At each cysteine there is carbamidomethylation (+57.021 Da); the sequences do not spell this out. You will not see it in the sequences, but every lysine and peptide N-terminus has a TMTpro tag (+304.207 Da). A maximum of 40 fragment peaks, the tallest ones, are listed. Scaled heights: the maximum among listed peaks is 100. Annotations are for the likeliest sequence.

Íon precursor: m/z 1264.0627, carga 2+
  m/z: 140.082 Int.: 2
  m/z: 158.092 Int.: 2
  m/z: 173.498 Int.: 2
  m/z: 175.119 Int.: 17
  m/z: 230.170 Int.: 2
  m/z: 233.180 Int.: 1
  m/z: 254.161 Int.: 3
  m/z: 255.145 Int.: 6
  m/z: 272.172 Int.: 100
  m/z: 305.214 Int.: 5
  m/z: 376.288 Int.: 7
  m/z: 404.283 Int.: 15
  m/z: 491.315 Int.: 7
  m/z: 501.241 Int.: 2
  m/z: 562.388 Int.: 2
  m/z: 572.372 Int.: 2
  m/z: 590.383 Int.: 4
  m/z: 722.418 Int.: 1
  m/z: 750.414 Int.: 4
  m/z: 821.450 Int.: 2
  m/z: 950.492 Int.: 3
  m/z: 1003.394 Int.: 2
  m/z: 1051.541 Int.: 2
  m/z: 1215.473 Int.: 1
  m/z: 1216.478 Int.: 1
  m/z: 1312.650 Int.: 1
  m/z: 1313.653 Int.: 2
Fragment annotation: 158.092 is y1-NH3, 175.119 is y1, 254.161 is y2-H2O, 255.145 is y2-NH3, 272.172 is y2, 305.214 is cleaved tag, 376.288 is a1, 404.283 is b1, 491.315 is b2, 501.241 is y4, 562.388 is a3, 572.372 is b3-H2O, 590.383 is b3, 722.418 is a4, 750.414 is b4, 821.450 is b5, 950.492 is b6, 1003.394 is y8, 1051.541 is b7, 1215.473 is y10, 1216.478 is y10 iso1, 1312.650 is b9, 1313.653 is b9 iso1
Interpretation: VSVCAETFNPDEEEDNDPR (confidence 99%)
Modified residues: only the fixed ones
Elemental formula: C98[13C]7H160N26[15N]2O42S
Calculated monoisotopic mass: 2526.1141 Da
Error: -1.3 ppm
Source protein: cAMP-dependent protein kinase type II-alpha regulatory subunit (Prkar2a, P12368)
Residues: 96-114
Protein's organism: Rattus norvegicus
Observed mass: 2526.111 Da

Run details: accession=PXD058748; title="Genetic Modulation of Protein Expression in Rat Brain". Origin (species): Rattus norvegicus. Sample details: material: whole brain. Enzyme: trypsin. Spectra from Orbitrap Fusion, fragmentation method HCD.